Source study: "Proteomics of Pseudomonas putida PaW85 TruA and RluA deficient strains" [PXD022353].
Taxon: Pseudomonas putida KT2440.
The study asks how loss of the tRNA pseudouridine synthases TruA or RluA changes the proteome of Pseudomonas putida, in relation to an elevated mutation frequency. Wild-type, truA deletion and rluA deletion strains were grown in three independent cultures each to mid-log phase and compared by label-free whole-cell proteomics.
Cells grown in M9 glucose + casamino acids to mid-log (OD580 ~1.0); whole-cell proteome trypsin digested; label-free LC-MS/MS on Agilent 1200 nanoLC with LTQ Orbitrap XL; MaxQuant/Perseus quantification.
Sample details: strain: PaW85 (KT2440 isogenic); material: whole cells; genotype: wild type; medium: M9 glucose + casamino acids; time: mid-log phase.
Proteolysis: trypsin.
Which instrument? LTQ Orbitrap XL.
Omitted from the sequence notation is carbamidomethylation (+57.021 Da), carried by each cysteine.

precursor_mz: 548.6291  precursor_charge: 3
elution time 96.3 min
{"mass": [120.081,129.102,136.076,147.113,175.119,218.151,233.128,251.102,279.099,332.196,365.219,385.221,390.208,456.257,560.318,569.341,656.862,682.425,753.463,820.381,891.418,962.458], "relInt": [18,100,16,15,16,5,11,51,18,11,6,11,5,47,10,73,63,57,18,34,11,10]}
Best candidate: DYLKADNAAIIAHTK (confidence 0.50); DYIKADNAAIIAHTK (confidence 0.50)
The I/L forms fit the peaks equally well.
Ion assignments, assuming the first: [(129.102, "y1-H2O"), (136.076, "imm. Y"), (147.113, "y1"), (251.102, "a2"), (279.099, "b2"), (385.221, "y3"), (456.257, "y4"), (569.341, "y5"), (682.425, "y6"), (753.463, "y7"), (820.381, "b7"), (891.418, "b8"), (962.458, "b9")]